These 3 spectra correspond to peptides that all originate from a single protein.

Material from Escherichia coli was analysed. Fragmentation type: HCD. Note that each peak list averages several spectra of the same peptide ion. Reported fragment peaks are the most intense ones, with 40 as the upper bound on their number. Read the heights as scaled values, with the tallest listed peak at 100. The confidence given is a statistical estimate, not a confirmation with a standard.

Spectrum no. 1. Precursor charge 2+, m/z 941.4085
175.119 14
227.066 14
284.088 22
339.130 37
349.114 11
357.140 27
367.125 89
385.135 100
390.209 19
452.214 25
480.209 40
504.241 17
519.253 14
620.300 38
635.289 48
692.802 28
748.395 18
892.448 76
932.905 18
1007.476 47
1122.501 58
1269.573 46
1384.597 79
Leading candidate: E(pyro)DGTIDFDDGSKTENTR
Match confidence: firm
Next best: none close
Marked peaks:
175.119 14 y1
227.066 14 b2
284.088 22 b3
339.130 37 ?
349.114 11 ?
357.140 27 a4
367.125 89 b4-H2O
385.135 100 b4
390.209 19 y3
452.214 25 ?
480.209 40 b5-H2O
504.241 17 y9²⁺
519.253 14 y4
620.300 38 y5
635.289 48 y11²⁺
692.802 28 y12²⁺
748.395 18 y6
892.448 76 y8
932.905 18 ?
1007.476 47 y9
1122.501 58 y10
1269.573 46 y11
1384.597 79 y12

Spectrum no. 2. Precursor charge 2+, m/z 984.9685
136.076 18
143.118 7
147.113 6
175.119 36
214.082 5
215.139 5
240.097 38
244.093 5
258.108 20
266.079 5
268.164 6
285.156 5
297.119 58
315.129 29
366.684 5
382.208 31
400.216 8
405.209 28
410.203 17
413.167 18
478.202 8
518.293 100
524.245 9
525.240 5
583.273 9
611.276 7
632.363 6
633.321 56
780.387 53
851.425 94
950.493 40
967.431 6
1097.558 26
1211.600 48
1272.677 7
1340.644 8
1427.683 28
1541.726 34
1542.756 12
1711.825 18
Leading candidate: EQGLNSENFVAFN(deam)LTER
Match confidence: firm
Next best: none close
Marked peaks:
136.076 18 ?
143.118 7 ?
147.113 6 ?
175.119 36 y1
214.082 5 ?
215.139 5 int. LT
240.097 38 b2-H2O
244.093 5 int. EN
258.108 20 b2
266.079 5 ?
268.164 6 ?
285.156 5 int. GLN
297.119 58 b3-H2O
315.129 29 b3
366.684 5 ?
382.208 31 ?
400.216 8 ?
405.209 28 y3
410.203 17 b4-H2O
413.167 18 ?
478.202 8 ?
518.293 100 y4
524.245 9 b5-H2O
525.240 5 b5-H2O isotope
583.273 9 ?
611.276 7 b6-H2O
632.363 6 ?
633.321 56 y5
780.387 53 y6
851.425 94 y7
950.493 40 y8
967.431 6 ?
1097.558 26 y9
1211.600 48 y10
1272.677 7 ?
1340.644 8 y11
1427.683 28 y12
1541.726 34 y13
1542.756 12 ?
1711.825 18 y15

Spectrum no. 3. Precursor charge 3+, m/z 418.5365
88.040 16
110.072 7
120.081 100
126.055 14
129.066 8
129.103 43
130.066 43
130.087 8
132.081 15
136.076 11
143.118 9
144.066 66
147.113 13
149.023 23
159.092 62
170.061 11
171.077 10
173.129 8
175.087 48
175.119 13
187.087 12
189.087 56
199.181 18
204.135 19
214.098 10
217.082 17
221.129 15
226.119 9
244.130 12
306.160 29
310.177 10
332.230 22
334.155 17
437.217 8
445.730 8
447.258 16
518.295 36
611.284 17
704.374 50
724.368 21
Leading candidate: DTFWWADKGK
Match confidence: firm
Next best: none close
Marked peaks:
88.040 16 a1
110.072 7 ?
120.081 100 imm(F)
126.055 14 ?
129.066 8 ?
129.103 43 y1-H2O
130.066 43 ?
130.087 8 y1-NH3
132.081 15 ?
136.076 11 ?
143.118 9 ?
144.066 66 ?
147.113 13 y1
149.023 23 ?
159.092 62 imm(W)
170.061 11 ?
171.077 10 ?
173.129 8 ?
175.087 48 ?
175.119 13 ?
187.087 12 ?
189.087 56 a2
199.181 18 ?
204.135 19 y2
214.098 10 ?
217.082 17 b2
221.129 15 ?
226.119 9 ?
244.130 12 int. DK
306.160 29 int. FW-CO
310.177 10 ?
332.230 22 y3
334.155 17 int. FW
437.217 8 y7-NH3²⁺
445.730 8 y7²⁺
447.258 16 y4
518.295 36 y5
611.284 17 ?
704.374 50 y6
724.368 21 ?

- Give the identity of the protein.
  Phosphoenolpyruvate carboxykinase (ATP) (pckA, P22259).

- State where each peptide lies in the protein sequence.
  DTFWWADKGK (80-89), EQGLNSENFVAFNLTER (182-198), EDGTIDFDDGSKTENTR (317-333).

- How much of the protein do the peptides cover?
  Covered: 44 of 540 residues = 8%.